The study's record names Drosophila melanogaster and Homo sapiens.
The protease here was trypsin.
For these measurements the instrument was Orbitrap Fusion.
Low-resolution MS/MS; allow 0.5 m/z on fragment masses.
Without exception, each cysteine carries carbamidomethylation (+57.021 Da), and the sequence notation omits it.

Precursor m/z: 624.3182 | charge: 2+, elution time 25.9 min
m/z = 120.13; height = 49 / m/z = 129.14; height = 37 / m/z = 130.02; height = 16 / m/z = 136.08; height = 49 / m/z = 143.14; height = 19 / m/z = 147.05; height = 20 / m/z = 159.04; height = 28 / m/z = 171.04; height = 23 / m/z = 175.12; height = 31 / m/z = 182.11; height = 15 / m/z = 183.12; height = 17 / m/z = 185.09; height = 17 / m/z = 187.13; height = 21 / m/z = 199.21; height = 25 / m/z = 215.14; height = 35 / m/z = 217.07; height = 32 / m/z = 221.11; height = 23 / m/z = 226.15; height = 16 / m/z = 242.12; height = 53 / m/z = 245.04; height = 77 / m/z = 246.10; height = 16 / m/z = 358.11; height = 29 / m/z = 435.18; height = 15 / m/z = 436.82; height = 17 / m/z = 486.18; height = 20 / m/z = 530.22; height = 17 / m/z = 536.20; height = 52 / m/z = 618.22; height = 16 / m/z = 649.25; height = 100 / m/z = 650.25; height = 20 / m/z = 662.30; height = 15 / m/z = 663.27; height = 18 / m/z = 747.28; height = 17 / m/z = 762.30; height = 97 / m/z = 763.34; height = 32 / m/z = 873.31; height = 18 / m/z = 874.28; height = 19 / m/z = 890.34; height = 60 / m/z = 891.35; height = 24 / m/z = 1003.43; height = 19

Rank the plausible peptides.
- DELQIITMER (firm)

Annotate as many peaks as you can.
175.12: y1
217.07: a2
245.04: b2
358.11: b3
435.18: y3
436.82: y7-H2O++
486.18: b4
536.20: y4
649.25: y5
650.25: y5 isotope
762.30: y6
763.34: y6 isotope
873.31: y7-NH3
890.34: y7
891.35: y7 isotope
1003.43: y8

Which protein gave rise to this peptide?
Integrator complex subunit 1 (IntS1, Q9W1C5, Drosophila melanogaster), residues 763 to 772.

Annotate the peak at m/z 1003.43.
Ion y8 is the peak at m/z 1003.43: the last 8 residues (LQIITMER), charge 1+.

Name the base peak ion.
m/z 649.25: y5, the last 5 residues (ITMER), charge 1+.